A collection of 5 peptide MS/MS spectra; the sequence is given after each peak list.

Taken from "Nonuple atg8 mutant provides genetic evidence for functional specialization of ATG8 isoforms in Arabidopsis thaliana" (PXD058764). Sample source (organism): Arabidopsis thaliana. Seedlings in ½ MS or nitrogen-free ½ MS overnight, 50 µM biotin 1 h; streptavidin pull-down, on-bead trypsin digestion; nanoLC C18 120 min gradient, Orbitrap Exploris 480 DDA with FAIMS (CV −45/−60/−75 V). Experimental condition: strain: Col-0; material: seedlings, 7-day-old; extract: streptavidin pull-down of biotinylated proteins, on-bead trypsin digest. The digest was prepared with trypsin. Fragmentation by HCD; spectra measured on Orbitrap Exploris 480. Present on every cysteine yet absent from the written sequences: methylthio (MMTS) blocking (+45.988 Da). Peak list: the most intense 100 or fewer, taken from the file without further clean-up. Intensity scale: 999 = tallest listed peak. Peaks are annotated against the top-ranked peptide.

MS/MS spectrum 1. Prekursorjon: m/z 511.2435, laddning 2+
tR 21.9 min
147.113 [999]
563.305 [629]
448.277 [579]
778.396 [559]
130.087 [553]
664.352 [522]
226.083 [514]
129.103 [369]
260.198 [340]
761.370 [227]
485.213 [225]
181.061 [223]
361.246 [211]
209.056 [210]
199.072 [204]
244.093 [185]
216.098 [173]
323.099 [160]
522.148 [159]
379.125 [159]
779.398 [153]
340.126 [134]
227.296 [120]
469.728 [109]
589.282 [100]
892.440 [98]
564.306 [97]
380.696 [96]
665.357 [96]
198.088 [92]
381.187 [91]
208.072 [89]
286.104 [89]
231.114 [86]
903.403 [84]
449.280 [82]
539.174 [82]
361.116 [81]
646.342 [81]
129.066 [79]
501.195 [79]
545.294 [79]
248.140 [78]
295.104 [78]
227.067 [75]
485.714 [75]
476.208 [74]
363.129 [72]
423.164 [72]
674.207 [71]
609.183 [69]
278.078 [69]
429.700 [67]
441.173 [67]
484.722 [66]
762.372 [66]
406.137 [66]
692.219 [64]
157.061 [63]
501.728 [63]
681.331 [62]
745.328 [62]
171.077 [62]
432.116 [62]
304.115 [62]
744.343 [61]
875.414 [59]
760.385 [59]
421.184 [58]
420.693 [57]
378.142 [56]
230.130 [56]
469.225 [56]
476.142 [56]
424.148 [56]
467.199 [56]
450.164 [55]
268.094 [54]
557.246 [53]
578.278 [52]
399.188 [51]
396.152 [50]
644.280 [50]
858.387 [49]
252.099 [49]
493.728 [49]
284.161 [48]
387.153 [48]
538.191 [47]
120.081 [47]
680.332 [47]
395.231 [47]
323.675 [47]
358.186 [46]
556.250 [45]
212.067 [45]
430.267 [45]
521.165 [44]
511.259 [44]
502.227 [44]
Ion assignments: 129.10 y1-18, 130.09 y1-17, 147.11 y1, 216.10 a2, 226.08 b2-18, 227.07 b2-17, 244.09 b2, 260.20 y2, 286.10 int TDS-18, 304.12 int TDS, 323.68 y6-18^2, 340.13 b3-18, 361.25 y3, 380.70 y7-18^2, 381.19 y7-17^2, 430.27 y4-18, 441.17 b4-18, 448.28 y4, 449.28 y4 13C, 545.29 y5-18, 563.31 y5, 564.31 y5 13C, 646.34 y6-18, 664.35 y6, 665.36 y6 13C, 760.39 y7-18, 761.37 y7-17, 762.37 y7-17 13C, 778.40 y7, 779.40 y7 13C, 875.41 y8-17, 892.44 y8
Proposed peptide: ENNTDSTIK (99%)
Mods: none

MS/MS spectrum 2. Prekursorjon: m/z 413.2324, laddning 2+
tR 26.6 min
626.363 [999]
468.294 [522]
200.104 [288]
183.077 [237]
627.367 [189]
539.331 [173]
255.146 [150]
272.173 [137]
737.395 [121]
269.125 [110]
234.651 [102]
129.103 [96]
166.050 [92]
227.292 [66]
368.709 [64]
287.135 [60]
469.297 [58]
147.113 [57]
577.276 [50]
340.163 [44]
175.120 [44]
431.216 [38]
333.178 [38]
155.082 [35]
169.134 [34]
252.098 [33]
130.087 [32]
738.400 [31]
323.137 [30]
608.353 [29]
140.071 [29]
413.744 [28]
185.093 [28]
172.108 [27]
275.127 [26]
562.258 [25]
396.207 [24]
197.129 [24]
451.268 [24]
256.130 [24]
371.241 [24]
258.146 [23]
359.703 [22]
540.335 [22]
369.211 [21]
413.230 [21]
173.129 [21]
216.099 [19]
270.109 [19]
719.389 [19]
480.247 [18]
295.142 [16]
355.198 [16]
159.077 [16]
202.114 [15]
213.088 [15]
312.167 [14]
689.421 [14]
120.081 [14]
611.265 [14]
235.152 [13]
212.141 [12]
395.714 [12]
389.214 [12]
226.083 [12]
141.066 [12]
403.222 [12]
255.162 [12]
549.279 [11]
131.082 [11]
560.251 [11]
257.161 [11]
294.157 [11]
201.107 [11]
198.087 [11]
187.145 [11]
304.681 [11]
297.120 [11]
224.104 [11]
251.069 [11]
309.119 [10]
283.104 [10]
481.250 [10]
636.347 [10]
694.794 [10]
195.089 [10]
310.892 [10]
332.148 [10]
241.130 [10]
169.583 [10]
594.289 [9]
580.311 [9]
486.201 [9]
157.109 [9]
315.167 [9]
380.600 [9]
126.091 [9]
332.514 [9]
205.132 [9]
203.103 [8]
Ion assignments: 131.08 int SA-28, 141.07 int SA-18, 157.11 y1-18, 159.08 int SA, 169.13 int PV-28, 172.11 a2, 175.12 y1, 183.08 b2-17, 197.13 int PV, 198.09 int QS-18, 200.10 b2, 201.11 b2 13C, 216.10 int QS, 234.65 y4^2, 235.15 y4^2 13C, 255.15 y2-17, 256.13 int SAP, 269.13 b3-18, 270.11 b3-17, 272.17 y2, 287.14 b3, 304.68 y6-18^2, 340.16 b4-18, 355.20 int SAPV, 368.71 y7-18^2, 369.21 y7-18^2 13C, 371.24 y3, 413.23 precursor^2, 451.27 y4-17, 468.29 y4, 469.30 y4 13C, 539.33 y5, 540.34 y5 13C, 608.35 y6-18, 626.36 y6, 627.37 y6 13C, 737.40 y7-17, 738.40 y7-17 13C
Proposed peptide: AQSAPVPR (99%)
Mods: none

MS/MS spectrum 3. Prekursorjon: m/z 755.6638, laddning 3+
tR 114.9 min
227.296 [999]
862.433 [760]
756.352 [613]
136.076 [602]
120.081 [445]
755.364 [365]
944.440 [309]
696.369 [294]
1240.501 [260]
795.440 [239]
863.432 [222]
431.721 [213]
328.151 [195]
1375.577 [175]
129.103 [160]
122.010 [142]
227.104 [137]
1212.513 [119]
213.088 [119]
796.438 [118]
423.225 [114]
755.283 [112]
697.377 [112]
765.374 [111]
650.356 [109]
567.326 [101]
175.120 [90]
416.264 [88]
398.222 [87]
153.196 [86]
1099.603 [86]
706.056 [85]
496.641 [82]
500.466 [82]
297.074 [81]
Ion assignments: 120.08 imm(F), 129.10 y1-18, 136.08 imm(Y), 213.09 int PD, 297.07 int CF, 398.22 b7^2, 431.72 y8^2, 567.33 b5, 650.36 y6, 696.37 b6, 697.38 b6 13C, 765.37 y7, 795.44 b7, 796.44 b7 13C, 862.43 y8, 863.43 y8 13C, 944.44 b8, 1212.51 a10, 1240.50 b10
Proposed peptide: ERAPIEVCFCYPDVDAAFK (90%)
Mods: only the fixed ones

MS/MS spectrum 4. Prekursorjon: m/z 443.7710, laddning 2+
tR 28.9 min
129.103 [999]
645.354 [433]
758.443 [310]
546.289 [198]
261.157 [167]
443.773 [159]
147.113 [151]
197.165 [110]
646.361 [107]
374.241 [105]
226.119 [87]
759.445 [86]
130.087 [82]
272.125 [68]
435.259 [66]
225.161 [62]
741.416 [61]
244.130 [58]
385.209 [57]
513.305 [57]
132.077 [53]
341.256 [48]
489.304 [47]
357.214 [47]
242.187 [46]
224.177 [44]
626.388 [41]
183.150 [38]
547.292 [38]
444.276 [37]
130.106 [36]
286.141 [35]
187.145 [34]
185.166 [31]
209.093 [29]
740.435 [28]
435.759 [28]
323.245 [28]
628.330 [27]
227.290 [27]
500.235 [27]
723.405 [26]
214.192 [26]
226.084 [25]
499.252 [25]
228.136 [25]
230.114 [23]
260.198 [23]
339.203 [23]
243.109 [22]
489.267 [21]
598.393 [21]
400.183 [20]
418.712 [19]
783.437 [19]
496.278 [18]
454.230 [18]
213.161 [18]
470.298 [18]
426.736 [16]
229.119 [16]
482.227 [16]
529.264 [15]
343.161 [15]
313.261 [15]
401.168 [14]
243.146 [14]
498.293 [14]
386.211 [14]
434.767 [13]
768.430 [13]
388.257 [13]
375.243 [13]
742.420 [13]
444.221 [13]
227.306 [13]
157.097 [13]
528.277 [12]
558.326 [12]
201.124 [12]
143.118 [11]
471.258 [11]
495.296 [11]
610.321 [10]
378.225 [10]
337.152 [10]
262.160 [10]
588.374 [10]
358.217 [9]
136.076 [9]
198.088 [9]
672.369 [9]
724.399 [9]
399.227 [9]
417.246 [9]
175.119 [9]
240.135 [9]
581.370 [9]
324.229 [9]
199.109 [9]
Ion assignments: 129.10 y1-18, 130.09 y1-17, 130.11 y1-18 13C, 147.11 y1, 157.10 int VG, 185.17 int LV-28, 201.12 int DL-28, 213.16 int LV, 214.19 a2, 224.18 b2-18, 225.16 b2-17, 228.14 int LN, 229.12 int DL, 242.19 b2, 243.15 y2-18, 244.13 y2-17, 261.16 y2, 262.16 y2 13C, 272.13 int VGD, 286.14 int GDL, 313.26 a3, 323.25 b3-18, 324.23 b3-17, 341.26 b3, 343.16 int DLN, 357.21 y3-17, 358.22 y3-17 13C, 374.24 y3, 375.24 y3 13C, 385.21 int LVGD, 386.21 int LVGD 13C, 400.18 int GDLN, 434.77 precursor-18^2, 435.26 precursor-17^2, 435.76 precursor-17^2 13C, 443.77 precursor^2, 444.28 precursor^2 13C, 471.26 y4-18, 489.27 y4, 495.30 b5-18, 496.28 b5-17, 513.31 b5, 528.28 y5-18, 529.26 y5-17, 546.29 y5, 547.29 y5 13C, 598.39 a6, 626.39 b6, 628.33 y6-17, 645.35 y6, 646.36 y6 13C, 723.41 b7-17, 740.44 b7, 741.42 y7-17, 742.42 y7-17 13C, 758.44 y7, 759.45 y7 13C
Proposed peptide: KLVGDLNK (99%)
Mods: none

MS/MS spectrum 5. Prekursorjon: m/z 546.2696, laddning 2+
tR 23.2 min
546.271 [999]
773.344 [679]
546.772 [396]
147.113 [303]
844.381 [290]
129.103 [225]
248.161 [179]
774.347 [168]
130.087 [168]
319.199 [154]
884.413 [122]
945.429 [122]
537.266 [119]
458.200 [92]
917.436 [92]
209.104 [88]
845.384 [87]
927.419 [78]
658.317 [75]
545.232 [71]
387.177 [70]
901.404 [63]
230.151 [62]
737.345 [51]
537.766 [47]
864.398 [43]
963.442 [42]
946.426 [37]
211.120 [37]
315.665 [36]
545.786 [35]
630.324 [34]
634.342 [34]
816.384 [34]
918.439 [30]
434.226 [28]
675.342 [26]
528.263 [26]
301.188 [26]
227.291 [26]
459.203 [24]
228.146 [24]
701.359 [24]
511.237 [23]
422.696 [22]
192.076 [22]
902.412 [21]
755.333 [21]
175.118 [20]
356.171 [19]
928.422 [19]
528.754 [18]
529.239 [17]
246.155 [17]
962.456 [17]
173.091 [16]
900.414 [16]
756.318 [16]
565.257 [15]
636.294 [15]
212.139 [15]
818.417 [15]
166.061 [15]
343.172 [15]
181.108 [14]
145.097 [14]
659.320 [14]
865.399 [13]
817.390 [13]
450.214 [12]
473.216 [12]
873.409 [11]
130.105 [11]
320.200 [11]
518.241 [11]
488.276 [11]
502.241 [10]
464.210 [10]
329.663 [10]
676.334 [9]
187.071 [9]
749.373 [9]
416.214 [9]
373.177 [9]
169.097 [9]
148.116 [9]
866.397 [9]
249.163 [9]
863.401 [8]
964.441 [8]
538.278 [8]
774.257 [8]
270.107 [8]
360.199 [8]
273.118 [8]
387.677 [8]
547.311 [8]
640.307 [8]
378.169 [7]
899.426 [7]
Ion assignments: 129.10 y1-18, 130.09 y1-17, 130.11 y1-18 13C, 145.10 int AT-28, 147.11 y1, 148.12 y1 13C, 173.09 int AT, 187.07 int DA, 211.12 b2-17, 228.15 b2, 230.15 y2-18, 248.16 y2, 249.16 y2 13C, 273.12 b5^2, 301.19 y3-18, 319.20 y3, 320.20 y3 13C, 329.66 b6^2, 343.17 b3, 378.17 b7-18^2, 387.18 b7^2, 387.68 b7^2 13C, 416.21 y4-18, 422.70 b8^2, 434.23 y4, 458.20 b4, 459.20 b4 13C, 464.21 b9-18^2, 473.22 b9^2, 502.24 y9-17^2, 537.27 precursor-18^2, 537.77 precursor-18^2 13C, 546.27 precursor^2, 546.77 precursor^2 13C, 630.32 a6, 634.34 y6, 640.31 b6-18, 658.32 b6, 659.32 b6 13C, 749.37 y7, 755.33 b7-18, 756.32 b7-17, 773.34 b7, 774.35 b7 13C, 816.38 a8, 817.39 a8 13C, 844.38 b8, 845.38 b8 13C, 864.40 y8, 865.40 y8 13C, 866.40 y8 13C2, 917.44 a9, 918.44 a9 13C, 927.42 b9-18, 928.42 b9-18 13C, 945.43 b9, 946.43 b9 13C
Proposed peptide: ARDDSLDATK (99%)
Mods: none